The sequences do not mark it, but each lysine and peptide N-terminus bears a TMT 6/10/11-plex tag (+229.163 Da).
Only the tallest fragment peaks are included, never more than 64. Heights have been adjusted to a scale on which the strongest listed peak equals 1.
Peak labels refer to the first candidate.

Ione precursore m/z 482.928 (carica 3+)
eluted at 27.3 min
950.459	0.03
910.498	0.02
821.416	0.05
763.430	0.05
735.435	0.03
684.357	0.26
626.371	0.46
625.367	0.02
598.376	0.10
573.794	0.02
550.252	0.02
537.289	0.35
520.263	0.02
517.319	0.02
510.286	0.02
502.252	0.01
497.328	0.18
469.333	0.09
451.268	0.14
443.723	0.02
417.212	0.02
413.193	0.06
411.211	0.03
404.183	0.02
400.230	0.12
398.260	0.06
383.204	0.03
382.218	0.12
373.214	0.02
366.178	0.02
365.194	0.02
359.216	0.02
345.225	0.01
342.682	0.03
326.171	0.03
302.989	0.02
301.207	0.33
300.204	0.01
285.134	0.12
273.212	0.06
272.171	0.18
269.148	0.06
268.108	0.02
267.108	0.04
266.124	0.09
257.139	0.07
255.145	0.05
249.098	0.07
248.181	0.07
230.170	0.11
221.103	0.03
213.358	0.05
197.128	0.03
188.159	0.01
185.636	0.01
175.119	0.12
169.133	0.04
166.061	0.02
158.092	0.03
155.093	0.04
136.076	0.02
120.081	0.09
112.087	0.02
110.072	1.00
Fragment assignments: 175.119 -> y1, 272.171 -> y2, 400.230 -> y3, 537.289 -> y4, 269.148 -> y4++, 684.357 -> y5, 342.682 -> y5++, 821.416 -> y6, 411.211 -> y6++, 950.459 -> y7, 573.794 -> y9++, 301.207 -> b1, 398.260 -> b2, 497.328 -> b3, 626.371 -> b4, 763.430 -> b5, 382.218 -> b5++, 910.498 -> b6, 158.092 -> y1-NH3, 255.145 -> y2-NH3, 383.204 -> y3-NH3, 520.263 -> y4-NH3, 373.214 -> b5-H2O++, 273.212 -> a1, 469.333 -> a3, 598.376 -> a4, 735.435 -> a5, 169.133 -> PV-CO internal, 197.128 -> PV internal, 249.098 -> EH-H2O internal, 257.139 -> HF-CO internal, 266.124 -> HQ internal, 267.108 -> EH internal, 285.134 -> HF internal, 326.171 -> PVE internal, 366.178 -> VEH internal, 413.193 -> FHQ internal, 550.252 -> HFHQ internal, 110.072 -> imm. H, 112.087 -> imm. R-NH3, 120.081 -> imm. F, 230.170 -> tag ion
Putative peptide: APVEHFHQPR
Match probability: 99%
Other candidates: none close
Elemental formula: C63[13C]4H100N19[15N]O16
Theoretical neutral mass: 1445.7731 Da
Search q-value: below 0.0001
Protein: Alpha-2-macroglobulin (A2M, F6RI47)
Organism: Equus caballus

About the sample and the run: The sample is from Equus caballus. Experimental condition: strain: Warmblood; material: gluteus medius muscle; mixed groups: myofibrillar myopathy and control horses in one TMT10 set; extract: RIPA buffer protein extract, tryptic peptides. The protein sample was treated with trypsin for digestion. Instrument = Q Exactive HF.